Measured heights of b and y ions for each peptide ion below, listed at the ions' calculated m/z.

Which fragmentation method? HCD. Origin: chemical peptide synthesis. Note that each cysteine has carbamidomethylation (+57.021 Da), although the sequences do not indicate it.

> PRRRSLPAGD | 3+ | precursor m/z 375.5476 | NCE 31
'134.045': 100 "y1"
'191.066': 49 "y2"
'383.743': 16 "b6(2+)"
'432.270': 40 "b7(2+)"
'467.788': 46 "b8(2+)"
'496.299': 47 "b9(2+)"

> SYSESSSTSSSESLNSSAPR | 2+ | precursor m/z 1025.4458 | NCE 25
'251.103': 17 "b2"
'272.172': 85 "y2"
'343.209': 33 "y3"
'430.241': 26 "y4"
'467.177': 15 "b4"
'517.273': 42 "y5"
'554.209': 8 "b5"
'631.316': 48 "y6"
'641.241': 16 "b6"
'744.400': 29 "y7"
'792.361': 9 "y16(2+)"
'829.321': 9 "b8"
'831.432': 66 "y8"
'856.882': 29 "y17(2+)"
'900.398': 74 "y18(2+)"
'916.353': 7 "b9"
'960.474': 32 "y9"
'1047.506': 59 "y10"
'1090.417': 6 "b11"
'1134.539': 90 "y11"
'1219.460': 17 "b12"
'1221.571': 100 "y12"
'1322.618': 64 "y13"
'1409.650': 61 "y14"
'1419.576': 6 "b14"
'1496.682': 41 "y15"
'1583.714': 38 "y16"
'1778.720': 7 "b18"

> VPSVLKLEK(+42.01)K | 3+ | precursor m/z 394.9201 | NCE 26
'147.113': 4 "y1"
'159.113': 4 "y2(2+)"
'197.128': 3 "b2"
'280.176': 3 "y4(2+)"
'284.160': 9 "b3"
'317.218': 11 "y2"
'344.224': 3 "y5(2+)"
'369.250': 3 "b7(2+)"
'400.766': 9 "y6(2+)"
'446.261': 6 "y3"
'450.300': 10 "y7(2+)"
'493.816': 47 "y8(2+)"
'542.342': 100 "y9(2+)"
'559.345': 13 "y4"
'687.440': 13 "y5"
'800.524': 13 "y6"
'899.592': 6 "y7"
'986.624': 7 "y8"

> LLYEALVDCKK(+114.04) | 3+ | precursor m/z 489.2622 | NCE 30
'227.175': 26 "b2"
'275.144': 1 "y3(2+)"
'332.658': 3 "y4(2+)"
'382.192': 7 "y5(2+)"
'389.251': 12 "y2"
'390.239': 4 "b3"
'438.734': 3 "y6(2+)"
'474.253': 7 "y7(2+)"
'519.281': 4 "b4"
'538.774': 2 "y8(2+)"
'549.281': 31 "y3"
'590.318': 21 "b5"
'620.306': 8 "y9(2+)"
'664.308': 100 "y4"
'676.848': 2 "y10(2+)"
'703.403': 9 "b6"
'763.377': 68 "y5"
'876.461': 25 "y6"
'947.498': 45 "y7"
'1076.541': 13 "y8"
'1077.529': 5 "b9"

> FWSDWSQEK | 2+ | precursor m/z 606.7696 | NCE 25
'147.113': 2 "y1"
'276.155': 2 "y2"
'334.155': 39 "b2"
'404.214': 2 "y3"
'421.187': 3 "b3"
'491.246': 7 "y4"
'533.235': 8 "y8(2+)"
'536.214': 2 "b4"
'677.325': 9 "y5"
'792.352': 10 "y6"
'879.384': 100 "y7"
'1065.464': 9 "y8"